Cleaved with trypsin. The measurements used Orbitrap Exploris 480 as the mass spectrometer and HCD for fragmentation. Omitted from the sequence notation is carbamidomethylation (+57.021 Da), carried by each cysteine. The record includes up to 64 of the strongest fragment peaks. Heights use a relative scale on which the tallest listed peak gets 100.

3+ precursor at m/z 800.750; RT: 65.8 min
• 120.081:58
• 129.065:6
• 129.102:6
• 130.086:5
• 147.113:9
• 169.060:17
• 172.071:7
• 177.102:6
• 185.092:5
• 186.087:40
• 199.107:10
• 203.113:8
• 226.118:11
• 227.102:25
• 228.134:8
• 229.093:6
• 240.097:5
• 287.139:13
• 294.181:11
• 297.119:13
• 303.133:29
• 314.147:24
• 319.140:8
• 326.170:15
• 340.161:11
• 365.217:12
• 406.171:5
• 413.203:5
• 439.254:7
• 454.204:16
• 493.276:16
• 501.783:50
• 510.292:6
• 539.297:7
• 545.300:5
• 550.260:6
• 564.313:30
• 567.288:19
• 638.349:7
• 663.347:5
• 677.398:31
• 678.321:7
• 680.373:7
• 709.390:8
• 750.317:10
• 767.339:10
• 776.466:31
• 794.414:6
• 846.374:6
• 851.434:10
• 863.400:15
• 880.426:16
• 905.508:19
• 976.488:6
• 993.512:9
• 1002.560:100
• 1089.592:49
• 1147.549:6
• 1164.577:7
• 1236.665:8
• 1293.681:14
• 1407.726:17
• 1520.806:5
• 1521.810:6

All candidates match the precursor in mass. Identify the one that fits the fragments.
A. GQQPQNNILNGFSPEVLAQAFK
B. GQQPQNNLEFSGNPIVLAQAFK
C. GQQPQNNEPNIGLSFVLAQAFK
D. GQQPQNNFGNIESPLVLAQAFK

(A)

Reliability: 99%
Matched peaks: y(1) 147.113, y(2) 294.181, y(3) 365.217, y(4) 493.276, y(5) 564.313, y(6) 677.398, y(7) 776.466, y(8) 905.508, y(9) 1002.560, y(9)++ 501.783, y(10) 1089.592, y(10)++ 545.300, y(11) 1236.665, y(12) 1293.681, y(13) 1407.726, y(14) 1520.806, b(2) 186.087, b(3) 314.147, b(7) 767.339, b(8) 880.426, b(9) 993.512, b(11) 1164.577, y(1)-H2O 129.102, y(1)-NH3 130.086, b(2)-NH3 169.060, b(3)-NH3 297.119, b(7)-NH3 750.317, b(8)-NH3 863.400, b(9)-NH3 976.488, b(11)-NH3 1147.549, internal-NG 172.071, internal-SP 185.092, internal-PE-CO 199.107, internal-QP 226.118, internal-PE 227.102, internal-NI 228.134, internal-NN 229.093, internal-NGF 319.140, internal-PEV 326.170, internal-PQN 340.161, internal-NGFS 406.171, internal-SPEV 413.203, internal-PEVL 439.254, internal-PQNN 454.204, internal-PEVLA 510.292, internal-PQNNI 567.288, internal-PEVLAQ 638.349, internal-PQNNIL 680.373, immonium F 120.081, y(14) M+1 1521.810